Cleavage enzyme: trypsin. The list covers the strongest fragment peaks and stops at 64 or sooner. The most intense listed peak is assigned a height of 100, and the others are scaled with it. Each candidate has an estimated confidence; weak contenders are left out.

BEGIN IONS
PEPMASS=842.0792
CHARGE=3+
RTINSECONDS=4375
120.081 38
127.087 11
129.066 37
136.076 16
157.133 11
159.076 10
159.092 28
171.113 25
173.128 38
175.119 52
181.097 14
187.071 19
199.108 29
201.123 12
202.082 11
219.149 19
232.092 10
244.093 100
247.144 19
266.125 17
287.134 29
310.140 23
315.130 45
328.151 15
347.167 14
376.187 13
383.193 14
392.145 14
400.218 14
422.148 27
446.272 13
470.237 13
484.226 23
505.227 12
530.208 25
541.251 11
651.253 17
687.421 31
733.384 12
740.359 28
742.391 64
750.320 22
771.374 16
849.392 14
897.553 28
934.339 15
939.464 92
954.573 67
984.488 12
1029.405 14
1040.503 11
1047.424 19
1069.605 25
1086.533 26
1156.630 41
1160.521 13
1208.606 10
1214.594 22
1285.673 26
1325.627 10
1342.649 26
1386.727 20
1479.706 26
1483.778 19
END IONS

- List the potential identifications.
  #1 GADALEDFLIHQQFPASSIHGDR: almost certain, 99%

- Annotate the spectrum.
  120.081 (F immonium), 129.066 (b(2)), 175.119 (y(1)), 244.093 (b(3)), 287.134 (a(4)), 315.130 (b(4)), 347.167 (y(3)), 376.187 (internal-DFL), 392.145 (internal-EDF), 470.237 (y(9)++), 484.226 (y(4)), 505.227 (internal-LEDF), 541.251 (internal-HQQF), 740.359 (y(13)++), 771.374 (y(7)), 939.464 (y(9)), 984.488 (y(17)++), 1040.503 (y(18)-NH3++), 1086.533 (y(10)), 1214.594 (y(11)), 1325.627 (y(12)-NH3), 1342.649 (y(12)), 1479.706 (y(13))

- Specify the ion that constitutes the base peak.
  Peak at m/z 244.093, assigned b(3): the first 3 residues (GAD), charge 1+.

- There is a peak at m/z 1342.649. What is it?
  mz=1342.649; ion=y(12); description=the last 12 residues (QQFPASSIHGDR), charge 1+